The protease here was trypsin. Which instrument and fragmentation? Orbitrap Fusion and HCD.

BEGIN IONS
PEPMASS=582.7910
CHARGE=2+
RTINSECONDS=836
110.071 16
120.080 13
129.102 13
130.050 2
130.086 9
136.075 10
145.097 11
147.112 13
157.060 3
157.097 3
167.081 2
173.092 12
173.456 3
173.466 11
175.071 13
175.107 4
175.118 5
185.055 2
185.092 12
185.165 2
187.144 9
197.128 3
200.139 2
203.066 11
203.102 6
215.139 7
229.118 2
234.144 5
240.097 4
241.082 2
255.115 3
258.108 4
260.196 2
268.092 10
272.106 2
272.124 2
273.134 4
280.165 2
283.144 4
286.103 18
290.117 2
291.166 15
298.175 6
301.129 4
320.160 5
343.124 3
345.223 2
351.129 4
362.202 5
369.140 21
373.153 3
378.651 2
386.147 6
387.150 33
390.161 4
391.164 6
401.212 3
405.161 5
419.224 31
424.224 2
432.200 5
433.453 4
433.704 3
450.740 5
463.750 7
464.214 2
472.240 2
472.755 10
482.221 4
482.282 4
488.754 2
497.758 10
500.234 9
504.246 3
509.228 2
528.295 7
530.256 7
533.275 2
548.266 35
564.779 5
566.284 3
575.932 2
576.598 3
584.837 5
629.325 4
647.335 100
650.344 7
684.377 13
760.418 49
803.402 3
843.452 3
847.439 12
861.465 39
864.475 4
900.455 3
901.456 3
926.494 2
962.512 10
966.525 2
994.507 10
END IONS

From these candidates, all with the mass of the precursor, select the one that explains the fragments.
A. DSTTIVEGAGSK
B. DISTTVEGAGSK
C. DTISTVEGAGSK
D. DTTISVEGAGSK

Select A (DSTTIVEGAGSK).

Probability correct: 0.99
Labelled peaks: y1 147.112 | y2 234.144 | y3 291.166 | y4 362.202 | y5 419.224 | y6 548.266 | y7 647.335 | y8 760.418 | y9 861.465 | y10 962.512 | b2 203.066 | b4 405.161 | y1-H2O 129.102 | y1-NH3 130.086 | y5-H2O 401.212 | y6-H2O 530.256 | y7-H2O 629.325 | y9-H2O 843.452 | y10-H2O^2 472.755 | b2-H2O 185.055 | b3-H2O 286.103 | b4-H2O 387.150 | b5-H2O 500.234 | a2 175.071 | int(TT-CO) 175.107 | int(TT-H2O) 185.092 | int(TI-CO) 187.144 | int(TI-H2O) 197.128 | int(TT) 203.102 | int(TI) 215.139 | int(VE) 229.118 | int(EGA-H2O) 240.097 | int(EGA) 258.108